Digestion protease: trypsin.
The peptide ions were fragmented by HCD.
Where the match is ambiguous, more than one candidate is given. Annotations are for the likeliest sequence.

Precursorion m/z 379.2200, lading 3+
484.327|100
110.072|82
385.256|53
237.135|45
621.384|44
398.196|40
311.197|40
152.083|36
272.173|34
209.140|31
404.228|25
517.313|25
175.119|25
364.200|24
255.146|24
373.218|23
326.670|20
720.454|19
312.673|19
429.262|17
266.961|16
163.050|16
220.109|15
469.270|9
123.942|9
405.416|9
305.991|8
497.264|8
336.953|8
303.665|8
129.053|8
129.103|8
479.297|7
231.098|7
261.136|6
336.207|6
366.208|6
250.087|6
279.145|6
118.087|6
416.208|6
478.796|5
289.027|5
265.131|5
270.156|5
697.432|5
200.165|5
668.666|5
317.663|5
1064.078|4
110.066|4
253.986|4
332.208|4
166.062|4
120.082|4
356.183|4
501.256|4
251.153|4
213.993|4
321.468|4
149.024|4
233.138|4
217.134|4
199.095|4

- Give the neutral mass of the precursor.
  1134.638 Da = 3 × (m/z − 1.00728).

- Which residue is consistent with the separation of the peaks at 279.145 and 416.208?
  Observed 137.063, residue mass 137.059, matched to histidine (H).

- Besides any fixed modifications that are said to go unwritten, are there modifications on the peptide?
  Yes. Modification(s): acetylation on the N-terminus.

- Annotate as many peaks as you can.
  - imm. H, 110.072
- a1+, 152.083
- y1+, 175.119
- int(VH-CO), 209.140
- int(VH), 237.135
- a2+, 251.153
- y2-NH3+, 255.146
- b2-H2O+, 261.136
- y2+, 272.173
- b2+, 279.145
- y5++, 311.197
- b5-H2O++, 317.663
- b5++, 326.670
- precursor-H2O+++, 373.218
- y3+, 385.256
- b3-H2O+, 398.196
- b3+, 416.208
- y7++, 429.262
- y8++, 478.796
- y4+, 484.327
- b4-H2O+, 497.264
- y5+, 621.384
- y6+, 720.454

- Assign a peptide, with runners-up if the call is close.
  (ac)-HVHVHVLPR
Reliability: fairly confident

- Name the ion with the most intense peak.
  At m/z 484.327 the ion is y4+, which denotes the last 4 residues (VLPR), charge 1+.

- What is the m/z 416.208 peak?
  At m/z 416.208: b3+, corresponding to the first 3 residues (HVH), charge 1+.

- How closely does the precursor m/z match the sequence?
  Theory gives m/z 379.2210; the error is then -2.5 ppm.

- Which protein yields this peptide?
  Bis(5'-adenosyl)-triphosphatase (FHIT, P49789), residues 94 to 102.